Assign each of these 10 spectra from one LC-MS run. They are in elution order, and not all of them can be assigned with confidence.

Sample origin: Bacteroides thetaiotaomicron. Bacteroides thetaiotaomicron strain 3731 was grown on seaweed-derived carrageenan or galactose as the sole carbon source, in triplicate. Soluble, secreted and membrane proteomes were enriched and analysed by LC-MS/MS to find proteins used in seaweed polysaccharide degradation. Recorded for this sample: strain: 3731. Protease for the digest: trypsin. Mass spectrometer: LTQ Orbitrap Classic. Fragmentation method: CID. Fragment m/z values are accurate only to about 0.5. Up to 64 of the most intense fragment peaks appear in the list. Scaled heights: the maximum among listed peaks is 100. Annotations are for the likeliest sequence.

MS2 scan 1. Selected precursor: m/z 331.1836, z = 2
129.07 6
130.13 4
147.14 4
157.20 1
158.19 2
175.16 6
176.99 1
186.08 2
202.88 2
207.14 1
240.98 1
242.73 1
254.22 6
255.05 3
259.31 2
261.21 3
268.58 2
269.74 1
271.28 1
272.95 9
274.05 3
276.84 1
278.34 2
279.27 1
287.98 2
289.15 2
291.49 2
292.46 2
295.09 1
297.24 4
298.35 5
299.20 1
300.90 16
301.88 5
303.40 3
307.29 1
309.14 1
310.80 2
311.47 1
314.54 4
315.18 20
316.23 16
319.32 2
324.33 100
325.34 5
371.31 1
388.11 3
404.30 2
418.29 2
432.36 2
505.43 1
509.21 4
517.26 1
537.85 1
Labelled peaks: none
Peptide: unassigned

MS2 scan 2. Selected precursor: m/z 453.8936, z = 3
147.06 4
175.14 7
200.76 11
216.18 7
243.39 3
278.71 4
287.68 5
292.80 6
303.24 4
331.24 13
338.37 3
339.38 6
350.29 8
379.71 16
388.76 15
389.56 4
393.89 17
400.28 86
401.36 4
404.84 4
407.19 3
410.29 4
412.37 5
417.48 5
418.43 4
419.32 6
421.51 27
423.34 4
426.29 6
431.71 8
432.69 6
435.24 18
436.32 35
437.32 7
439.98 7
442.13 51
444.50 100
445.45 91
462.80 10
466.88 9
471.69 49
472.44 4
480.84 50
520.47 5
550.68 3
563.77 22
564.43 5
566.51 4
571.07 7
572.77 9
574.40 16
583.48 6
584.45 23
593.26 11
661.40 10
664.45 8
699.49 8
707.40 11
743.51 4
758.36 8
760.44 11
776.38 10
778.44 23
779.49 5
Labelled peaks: none
Peptide: unassigned

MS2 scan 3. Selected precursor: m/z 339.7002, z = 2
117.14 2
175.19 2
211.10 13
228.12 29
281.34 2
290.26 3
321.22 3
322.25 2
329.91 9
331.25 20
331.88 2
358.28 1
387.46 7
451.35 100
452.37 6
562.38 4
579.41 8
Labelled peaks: none
Peptide: unassigned

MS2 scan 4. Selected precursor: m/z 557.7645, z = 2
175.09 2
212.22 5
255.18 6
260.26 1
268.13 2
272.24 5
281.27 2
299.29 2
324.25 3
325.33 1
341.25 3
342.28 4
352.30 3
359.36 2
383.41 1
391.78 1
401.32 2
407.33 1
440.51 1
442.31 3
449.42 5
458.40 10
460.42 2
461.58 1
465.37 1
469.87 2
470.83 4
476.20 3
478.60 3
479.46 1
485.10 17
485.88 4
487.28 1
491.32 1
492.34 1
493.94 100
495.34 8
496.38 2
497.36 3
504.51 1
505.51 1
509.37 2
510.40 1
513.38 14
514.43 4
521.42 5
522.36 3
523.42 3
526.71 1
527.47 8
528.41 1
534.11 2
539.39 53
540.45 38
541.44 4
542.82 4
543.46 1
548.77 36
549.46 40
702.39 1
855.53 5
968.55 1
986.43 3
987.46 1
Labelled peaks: none
Peptide: not identified

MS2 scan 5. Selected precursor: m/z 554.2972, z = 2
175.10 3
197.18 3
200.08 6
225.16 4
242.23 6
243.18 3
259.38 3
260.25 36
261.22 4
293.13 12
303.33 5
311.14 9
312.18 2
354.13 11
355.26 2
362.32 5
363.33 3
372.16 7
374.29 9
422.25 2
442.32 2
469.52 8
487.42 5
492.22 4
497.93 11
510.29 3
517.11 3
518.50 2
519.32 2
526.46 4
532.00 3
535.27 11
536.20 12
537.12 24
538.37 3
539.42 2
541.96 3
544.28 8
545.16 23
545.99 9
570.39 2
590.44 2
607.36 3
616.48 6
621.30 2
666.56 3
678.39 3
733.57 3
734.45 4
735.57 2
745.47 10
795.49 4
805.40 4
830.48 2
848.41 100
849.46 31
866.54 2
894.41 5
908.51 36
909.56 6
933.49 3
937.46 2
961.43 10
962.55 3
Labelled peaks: 303.33: y2, 374.29: y3, 487.42: y4, 616.48: y5, 745.47: y6, 908.51: y7, 200.08: b2, 492.22: b4, 621.30: b5, 734.45: b6, 805.40: b7, 961.43: b8, 933.49: a8, 545.16: parent-H2O++, 735.57: b6 13C, 909.56: y7 13C, 962.55: b8 13C
Peptide: AQYEEIARK (fairly high)

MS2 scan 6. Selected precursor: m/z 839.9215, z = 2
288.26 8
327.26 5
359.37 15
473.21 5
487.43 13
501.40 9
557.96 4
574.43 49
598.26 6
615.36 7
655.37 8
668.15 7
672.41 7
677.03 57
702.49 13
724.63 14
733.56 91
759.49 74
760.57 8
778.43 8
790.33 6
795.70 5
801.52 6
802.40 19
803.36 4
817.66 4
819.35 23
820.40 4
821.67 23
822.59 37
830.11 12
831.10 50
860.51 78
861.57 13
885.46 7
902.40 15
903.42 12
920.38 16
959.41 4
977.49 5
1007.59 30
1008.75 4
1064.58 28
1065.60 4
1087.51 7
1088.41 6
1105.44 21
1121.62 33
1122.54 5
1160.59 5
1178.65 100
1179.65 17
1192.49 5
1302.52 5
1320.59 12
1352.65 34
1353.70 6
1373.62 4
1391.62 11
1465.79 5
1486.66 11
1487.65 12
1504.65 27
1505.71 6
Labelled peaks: 920.38: y7, 1007.59: y8, 1391.62: y11, 288.26: b3, 672.41: b6, 759.49: b7, 1504.65: b13, 501.40: y4-NH3, 615.36: y5-H2O, 902.40: y7-H2O, 655.37: b6-NH3, 1486.66: b13-H2O, 1487.65: b13-NH3, 831.10: parent-H2O++, 760.57: b7 13C, 1008.75: y8 13C, 1505.71: b13 13C
Peptide: TDAQKQSMRDLVMR (low)

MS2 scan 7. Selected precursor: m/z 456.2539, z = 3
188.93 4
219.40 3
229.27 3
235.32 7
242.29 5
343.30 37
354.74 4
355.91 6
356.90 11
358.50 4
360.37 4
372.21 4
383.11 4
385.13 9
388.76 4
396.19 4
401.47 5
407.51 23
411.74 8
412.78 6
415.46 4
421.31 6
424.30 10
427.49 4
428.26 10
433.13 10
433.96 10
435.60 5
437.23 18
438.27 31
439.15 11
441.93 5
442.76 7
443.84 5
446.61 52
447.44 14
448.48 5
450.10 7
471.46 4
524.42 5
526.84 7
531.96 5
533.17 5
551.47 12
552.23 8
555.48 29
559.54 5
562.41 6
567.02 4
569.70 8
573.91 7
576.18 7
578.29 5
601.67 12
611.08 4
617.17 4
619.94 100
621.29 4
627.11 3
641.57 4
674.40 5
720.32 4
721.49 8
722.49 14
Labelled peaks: 356.90: y6++, 555.48: y10++, 619.94: y11++, 428.26: b5, 437.23: b9++
Peptide: GAEGLNIAFLHPK (medium)

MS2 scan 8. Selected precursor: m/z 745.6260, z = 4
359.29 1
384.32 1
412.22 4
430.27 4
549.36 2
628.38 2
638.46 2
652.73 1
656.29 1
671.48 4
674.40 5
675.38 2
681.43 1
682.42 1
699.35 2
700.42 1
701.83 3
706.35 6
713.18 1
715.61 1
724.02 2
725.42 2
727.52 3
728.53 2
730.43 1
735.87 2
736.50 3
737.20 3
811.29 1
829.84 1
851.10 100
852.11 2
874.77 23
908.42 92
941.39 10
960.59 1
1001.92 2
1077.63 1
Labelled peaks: 671.48: y12++, 874.77: y24+++, 908.42: y25+++, 941.39: y26+++, 430.27: b5, 412.22: b5-H2O
Peptide: TGVTAPAINVIENDKDYKVEM(ox)AAPGMTK (low) / TGVTAPAINVIENDKDYKVEMAAPGM(ox)TK (very low)
Localization is not certain.

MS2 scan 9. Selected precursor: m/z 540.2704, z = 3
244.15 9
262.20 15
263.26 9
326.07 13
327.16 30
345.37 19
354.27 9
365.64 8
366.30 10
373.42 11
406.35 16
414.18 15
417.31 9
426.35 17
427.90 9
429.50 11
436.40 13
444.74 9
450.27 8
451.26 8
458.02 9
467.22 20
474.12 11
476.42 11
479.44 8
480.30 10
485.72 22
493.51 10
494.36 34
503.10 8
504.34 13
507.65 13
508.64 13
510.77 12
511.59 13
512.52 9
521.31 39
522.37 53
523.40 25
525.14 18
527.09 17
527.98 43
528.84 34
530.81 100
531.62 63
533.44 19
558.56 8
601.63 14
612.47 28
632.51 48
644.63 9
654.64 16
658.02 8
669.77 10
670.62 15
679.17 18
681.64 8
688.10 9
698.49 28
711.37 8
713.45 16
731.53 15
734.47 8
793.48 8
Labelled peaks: 417.31: y3, 632.51: y5, 731.53: y6, 366.30: y6++, 679.17: y11++, 494.36: b8++
Peptide: FDHFNINVTNLER (medium)

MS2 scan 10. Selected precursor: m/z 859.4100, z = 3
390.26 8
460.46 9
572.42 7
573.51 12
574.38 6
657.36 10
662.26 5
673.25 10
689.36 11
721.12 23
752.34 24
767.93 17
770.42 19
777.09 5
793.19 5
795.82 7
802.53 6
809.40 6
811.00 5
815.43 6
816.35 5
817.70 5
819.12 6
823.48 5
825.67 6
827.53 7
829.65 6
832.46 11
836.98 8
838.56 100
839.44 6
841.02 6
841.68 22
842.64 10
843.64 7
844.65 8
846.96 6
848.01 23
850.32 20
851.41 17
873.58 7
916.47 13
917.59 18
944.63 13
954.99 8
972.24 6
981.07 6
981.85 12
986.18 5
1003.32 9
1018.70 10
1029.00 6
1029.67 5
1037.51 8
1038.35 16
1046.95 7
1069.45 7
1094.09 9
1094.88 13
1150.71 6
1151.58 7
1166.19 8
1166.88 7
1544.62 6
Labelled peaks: none
Peptide: not identified